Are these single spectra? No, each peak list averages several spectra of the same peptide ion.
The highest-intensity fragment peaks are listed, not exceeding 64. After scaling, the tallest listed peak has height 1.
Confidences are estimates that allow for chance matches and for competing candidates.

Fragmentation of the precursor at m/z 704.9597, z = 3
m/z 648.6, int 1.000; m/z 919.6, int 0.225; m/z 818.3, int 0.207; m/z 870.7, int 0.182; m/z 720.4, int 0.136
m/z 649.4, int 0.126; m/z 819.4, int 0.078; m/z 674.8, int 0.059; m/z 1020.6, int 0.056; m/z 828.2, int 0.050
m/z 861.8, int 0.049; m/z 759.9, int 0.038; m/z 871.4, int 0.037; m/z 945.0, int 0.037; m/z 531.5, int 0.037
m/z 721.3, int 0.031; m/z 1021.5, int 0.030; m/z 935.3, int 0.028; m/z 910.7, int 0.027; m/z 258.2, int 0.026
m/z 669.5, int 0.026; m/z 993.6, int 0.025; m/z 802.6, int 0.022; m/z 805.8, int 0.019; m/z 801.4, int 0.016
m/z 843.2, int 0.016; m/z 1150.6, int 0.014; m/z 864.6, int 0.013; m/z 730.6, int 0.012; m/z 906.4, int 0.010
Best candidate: KYS(+79.97)DEDIRDEDYIDEK (0.85) / KY(+79.97)SDEDIRDEDYIDEK (0.05)
Modifications: phosphorylation on S3
Elemental formula: C86H130N21O39P
Calculated monoisotopic mass: 2111.8572 Da
Share of listed intensity explained: 79%
Bond coverage: 4 of 15
Residues the ladder does not order: K1-S3, D4-D6, I7-I13, E15-K16
Annotation (top candidate):
- y2-H2O, 258.2
- y10²⁺, 648.6
- b11-H3PO4²⁺, 674.8
- b6-H3PO4, 720.4
- b6-H3PO4 isotope, 721.3
- b6, 818.3
- b6 isotope, 819.4
- y13²⁺, 828.2
- b13²⁺, 861.8
- b14-H3PO4²⁺, 870.7
- b14²⁺, 919.6
- b15-H3PO4²⁺, 935.3

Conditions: The biological source of the sample is Plasmodium falciparum. These are CID spectra. Fragment m/z values are accurate only to about 0.5.